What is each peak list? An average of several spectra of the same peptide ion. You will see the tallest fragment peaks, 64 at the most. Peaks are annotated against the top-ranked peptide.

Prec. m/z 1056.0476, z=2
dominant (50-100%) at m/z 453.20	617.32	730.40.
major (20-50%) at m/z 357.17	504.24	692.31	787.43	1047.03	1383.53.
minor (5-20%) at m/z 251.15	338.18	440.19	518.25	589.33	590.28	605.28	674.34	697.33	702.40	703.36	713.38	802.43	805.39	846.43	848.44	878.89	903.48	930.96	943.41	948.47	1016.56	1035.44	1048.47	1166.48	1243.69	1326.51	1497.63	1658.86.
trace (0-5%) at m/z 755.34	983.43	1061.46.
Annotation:
251.15: b2+
338.18: b3+
453.20: b4+
590.28: y6+
697.33: b6+
703.36: y7+
802.43: y8+
903.48: y9+
930.96: y18++
1016.56: y10+
1047.03: parent-H2O++
1243.69: y12+
1658.86: y16+
Peptide: HLSDPFGNNLLTVISGAAER
Posterior probability: 99%
Modified residues: none
Share of listed intensity explained: 28%
Order taken from the database: H1-L2, P5-F6, G7-N8, N9-L10, S15-R20

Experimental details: Species of origin: Zea mays. The peptide ions were fragmented by CID.